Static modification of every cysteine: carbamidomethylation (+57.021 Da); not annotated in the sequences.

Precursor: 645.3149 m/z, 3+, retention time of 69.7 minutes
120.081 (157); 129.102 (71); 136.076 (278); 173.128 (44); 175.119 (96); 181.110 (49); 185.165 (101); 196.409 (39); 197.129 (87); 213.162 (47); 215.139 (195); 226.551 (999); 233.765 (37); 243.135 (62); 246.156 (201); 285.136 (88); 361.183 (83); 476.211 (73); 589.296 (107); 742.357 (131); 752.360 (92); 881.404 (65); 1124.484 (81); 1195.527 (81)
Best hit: ELLVFHADQEYLDDAR
Reliability: 99%
Monoisotopic mass: 1932.9218 Da; Error: +0.6 ppm; Backbone bonds with an ion: 10 of 15; Neutral mass: 1932.923 Da
What each peak is: 175.119 [y1]; 246.156 [y2]; 361.183 [y3]; 476.211 [y4]; 589.296 [y5]; 752.360 [y6]; 881.404 [y7]; 1124.484 [y9]; 1195.527 [y10]; 243.135 [b2]; 215.139 [a2]; 185.165 [int. LV-CO]; 213.162 [int. LV]; 285.136 [int. FH]; 120.081 [immonium F]; 136.076 [immonium Y]

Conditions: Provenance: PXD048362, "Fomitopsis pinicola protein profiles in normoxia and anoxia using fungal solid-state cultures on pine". The sample derives from Fomitopsis pinicola. The proteins had been digested by trypsin. These spectra were measured on Orbitrap Exploris 480.